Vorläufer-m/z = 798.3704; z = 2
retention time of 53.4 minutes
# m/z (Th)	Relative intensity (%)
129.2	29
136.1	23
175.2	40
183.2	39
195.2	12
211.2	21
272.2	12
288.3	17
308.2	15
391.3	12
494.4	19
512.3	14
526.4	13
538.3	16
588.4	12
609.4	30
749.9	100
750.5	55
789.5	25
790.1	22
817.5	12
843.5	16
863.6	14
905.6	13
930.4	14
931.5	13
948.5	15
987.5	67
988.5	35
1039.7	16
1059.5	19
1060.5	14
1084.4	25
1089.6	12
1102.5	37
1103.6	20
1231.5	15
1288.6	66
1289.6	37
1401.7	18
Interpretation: PPLGEDGSSAFFSER - very high, 99%
Mods: none; Formula: C70H102N18O25; Theoretical neutral mass: 1594.7264 Da; Intensity explained: 59%; Cleavages seen: 11 of 14; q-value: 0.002; Taxon: Mus musculus; Cleavage: one end was not made by the enzyme; Stretches of unproven order: S9-F11, S13-E14
Peak annotations: y1 at 175.2; b2 at 195.2; b3 at 308.2; y3 at 391.3; b5 or y9++ at 494.4; y4 at 538.3; b6 at 609.4; y14++ at 749.9; p-H2O++ at 789.5; y7 at 843.5; y8 at 930.4; y9 at 987.5; y9 M+1 at 988.5; y10 at 1102.5; y10 M+1 at 1103.6; y11 at 1231.5; y12 at 1288.6; y12 M+1 at 1289.6; y13 at 1401.7

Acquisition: Material from Mus musculus was analysed. Recorded for this sample: strain: TX1072 female embryonic stem cell line or derived clone; material: embryonic stem cell nuclear extract; extract: anti-FLAG immunoprecipitation, on-bead digest. Digest: trypsin. Fragment spectra were generated by HCD and measured on Orbitrap Fusion. Low-resolution MS/MS; allow 0.5 m/z on fragment masses.